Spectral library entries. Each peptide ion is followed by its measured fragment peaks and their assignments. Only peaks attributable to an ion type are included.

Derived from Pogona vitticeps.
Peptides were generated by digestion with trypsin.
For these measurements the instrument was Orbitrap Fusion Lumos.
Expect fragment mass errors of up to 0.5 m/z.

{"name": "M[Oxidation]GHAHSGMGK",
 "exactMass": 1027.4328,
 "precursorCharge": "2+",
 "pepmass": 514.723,
 "mz_array": [186.14,204.18,324.07,335.21,342.17,385.26,392.27,412.92,441.36,479.14,505.67,550.23,598.28,616.34,687.38,694.42,797.32,806.40,824.43,825.36,854.35,881.43,882.39],
 "intensity_array": [78,275,62,105,217,75,158,999,253,433,741,149,63,402,584,130,136,66,122,335,68,114,272],
 "ann": ["y2-18","y2","b3-18","y3","b3","a4","y4","y8^2","y9^2","y5","parent-18^2","b5","y6-18","y6","y7","b7","a8","y8-18","y8","b8","a9","y9","b9"]}
Confidence: 99%

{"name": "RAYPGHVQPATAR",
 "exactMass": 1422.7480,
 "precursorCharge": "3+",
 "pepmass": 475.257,
 "mz_array": [175.18,341.97,391.39,418.32,440.25,455.50,498.29,515.35,539.48,545.35,589.98,643.43,682.38,742.48,781.45],
 "intensity_array": [114,999,331,206,134,559,121,995,502,603,404,499,402,267,147],
 "ann": ["y1","b6^2","b7^2","y4","y8^2","b8^2","y5-17","y5","b10^2","b5","b11^2","y6","b6","y7","b7"]}
Confidence: 99%

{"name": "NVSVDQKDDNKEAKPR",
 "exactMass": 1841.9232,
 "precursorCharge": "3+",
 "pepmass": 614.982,
 "mz_array": [175.19,186.12,214.10,421.78,471.39,577.35,582.36,600.38,609.22,664.74,722.52,772.16,786.59,815.64],
 "intensity_array": [177,221,74,81,63,380,996,183,280,108,202,154,76,999],
 "ann": ["y1","a2","b2","y7^2","y4","y15^3","y5-18","y5","parent-18^3","y11^2","y12^2 or b13^2","y13^2","b14^2","y14^2"]}
Confidence: 99%

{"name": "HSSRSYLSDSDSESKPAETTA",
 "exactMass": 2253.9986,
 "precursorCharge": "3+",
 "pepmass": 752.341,
 "mz_array": [191.16,416.40,517.31,561.00,589.32,609.36,618.56,655.66,661.70,689.34,713.29,717.22,722.90,726.45,746.51,769.63,804.47,831.50,834.12,917.79,933.57,973.56,982.66,1020.52,1050.59,1059.84,1135.50,1222.54,1235.56,1451.63,1537.68],
 "intensity_array": [202,220,402,257,325,208,651,189,257,390,269,772,342,662,999,400,307,250,723,318,217,223,486,288,180,476,206,220,302,190,192],
 "ann": ["y2","b7^2","b9^2","b10^2","y6","b11-18^2","b11^2","b18^3","b12^2","b19^3","y14^2","y7","b20^3","b13^2","parent-18^3","y15^2","y8","b7","b15^2","b17^2","y9","b18-18^2","b18^2","y10","y20-18^2","y20^2","y11","y12","b11","b13","y15"]}
Confidence: 99%

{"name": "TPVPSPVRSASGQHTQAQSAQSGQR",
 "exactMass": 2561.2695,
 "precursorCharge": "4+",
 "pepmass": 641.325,
 "mz_array": [199.25,298.28,575.47,694.57,723.60,733.46,742.26,756.19,789.09,861.46,932.48,1060.52,1161.57],
 "intensity_array": [36,41,25,40,24,38,88,999,156,37,50,39,27],
 "ann": ["b2","b3","y5","y20^3","y21^3","y7","y14^2","y22^3","y23^3","y8","y9","y10","y11"]}
Confidence: 99%

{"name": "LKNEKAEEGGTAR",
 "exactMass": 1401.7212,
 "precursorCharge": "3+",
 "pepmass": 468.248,
 "mz_array": [175.15,242.20,356.20,395.96,404.32,407.45,430.73,443.36,459.74,461.28,471.94,485.43,500.38,524.37,572.53,581.47,590.33,613.47,636.55,645.48,666.41,684.36,701.32,719.34,790.41,918.57,1047.50],
 "intensity_array": [34,59,39,34,63,29,391,65,200,348,49,28,26,86,269,999,264,34,112,429,26,28,57,241,400,138,31],
 "ann": ["y1","b2","b3","y8^2","y4","b7^2","y12^3","y5-18","y9^2","y5","b8^2","b4","b9^2","y10^2","y11-18^2","y11^2","y6","b5","y12-18^2","y12^2","b6-18","b6","y7-18","y7","y8","y9","y10"]}
Confidence: 99%